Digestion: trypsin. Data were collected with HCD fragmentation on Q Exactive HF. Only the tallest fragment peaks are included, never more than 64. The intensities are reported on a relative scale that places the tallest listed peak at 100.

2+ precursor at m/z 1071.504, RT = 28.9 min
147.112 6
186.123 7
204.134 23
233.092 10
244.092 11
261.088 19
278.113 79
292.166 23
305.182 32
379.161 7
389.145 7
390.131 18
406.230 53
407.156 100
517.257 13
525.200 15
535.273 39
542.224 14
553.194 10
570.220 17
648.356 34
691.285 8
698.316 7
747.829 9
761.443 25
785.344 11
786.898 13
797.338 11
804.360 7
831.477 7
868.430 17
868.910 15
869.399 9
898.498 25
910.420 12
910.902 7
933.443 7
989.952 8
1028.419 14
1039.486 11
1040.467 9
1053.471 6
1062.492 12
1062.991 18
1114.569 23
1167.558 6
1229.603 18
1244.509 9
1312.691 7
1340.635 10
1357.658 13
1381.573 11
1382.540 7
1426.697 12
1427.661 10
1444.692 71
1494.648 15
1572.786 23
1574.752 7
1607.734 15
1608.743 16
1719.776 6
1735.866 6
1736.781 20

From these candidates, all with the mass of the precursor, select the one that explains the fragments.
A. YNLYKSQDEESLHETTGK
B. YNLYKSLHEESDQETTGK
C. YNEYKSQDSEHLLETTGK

C, YNEYKSQDSEHLLETTGK. Matched fragment ions of the b and y series: 10 for A, 10 for B and 28 for C.

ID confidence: almost certain, 99%
Assignments: 147.11 y(1) +K, 204.13 y(2) +G, 305.18 y(3) +T, 406.23 y(4) +T, 535.27 y(5) +E, 648.36 y(6) +L, 761.44 y(7) +L, 898.50 y(8) +H, 1114.57 y(10) +SE, 1229.60 y(11) +D, 1357.66 y(12) +Q, 1444.69 y(13) +S, 1572.79 y(14) +K, 786.90 y(14)^2, 1735.87 y(15) +Y, 868.43 y(15)^2, 278.11 b(2) +YN, 407.16 b(3) +E, 570.22 b(4) +Y, 698.32 b(5) +K, 785.34 b(6) +S, 1244.51 b(10), 1381.57 b(11) +H, 691.29 b(11)^2, 1494.65 b(12) +L, 747.83 b(12)^2, 1607.73 b(13) +L, 1736.78 b(14) +E, 186.12 y(2)-H2O, 517.26 y(5)-H2O, 1340.64 y(12)-NH3, 1427.66 y(13)-NH3, 261.09 b(2)-NH3, 389.15 b(3)-H2O, 390.13 b(3)-NH3, 553.19 b(4)-NH3, 910.42 b(15)-H2O^2, 910.90 b(15)-NH3^2, 379.16 a(3), 542.22 a(4), 1062.49 parent-H2O^2, 1062.99 parent-NH3^2, 244.09 internal NE, 292.17 internal YK, 1608.74 b(13) iso1